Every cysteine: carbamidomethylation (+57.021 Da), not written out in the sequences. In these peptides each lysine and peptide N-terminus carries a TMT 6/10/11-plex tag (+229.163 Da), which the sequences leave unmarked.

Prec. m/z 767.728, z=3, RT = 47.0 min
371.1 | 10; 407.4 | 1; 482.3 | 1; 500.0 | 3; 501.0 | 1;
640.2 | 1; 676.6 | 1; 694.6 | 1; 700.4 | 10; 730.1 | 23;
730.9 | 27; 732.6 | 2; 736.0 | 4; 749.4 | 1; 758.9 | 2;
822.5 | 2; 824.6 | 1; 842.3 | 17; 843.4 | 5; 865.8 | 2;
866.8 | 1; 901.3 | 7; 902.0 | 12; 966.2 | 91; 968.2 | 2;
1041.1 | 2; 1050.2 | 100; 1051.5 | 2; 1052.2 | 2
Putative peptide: SDAAPAASDSKPSSAEPAPS
Certainty: 90%
Mods: only the fixed ones
Molecular formula: C91[13C]8H159N23[15N]2O37
Theoretical neutral mass: 2300.1538 Da
Bonds covered: 6 of 19
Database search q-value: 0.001
From protein: Brain acid soluble protein 1 (Basp1, Q91XV3)
Protein positions: 160-179
Taxon: Mus musculus
Precursor neutral mass: 2300.162 Da
Termini: one end was not made by the enzyme
Residues the ladder does not order: S1-K11, P12-S13, P17-A18, P19-S20
Marked peaks: 371.1: y4, 500.0: y5, 501.0: y5 isotope, 730.9: b11++, 736.0: y13-H2O++, 822.5: b13++, 842.3: y9, 843.4: y9 isotope, 865.8: b14++, 901.3: b15++, 966.2: b16++, 1050.2: b18++

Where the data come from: Species listed for the study: Homo sapiens and Mus musculus. The study asks how loss or mutation of the proteasome shuttle UBQLN2, linked to familial ALS/FTD, changes the proteome of mouse neural tissue. This dataset is one TMT10-plex of hippocampus from Ubqln2 knockout and wild-type littermate male mice. It was split into 12 high-pH reversed-phase fractions, each analysed by SPS-MS3. Urea lysis, reduction/alkylation, methanol-chloroform precipitation, LysC/trypsin digestion, TMT10-plex labelling, basic-pH reversed-phase fractionation (12 fractions), nanoLC C18 with SPS-MS3 on an Orbitrap Fusion. Conditions of this sample: material: hippocampus; tmt channels: Ubqln2 knockout and wild type littermates mixed; method: TMT10-plex SPS-MS3, Orbitrap Fusion; fraction: 6. The digesting enzyme was trypsin. Fragmentation was done with CID. Low-resolution MS/MS; allow 0.5 m/z on fragment masses.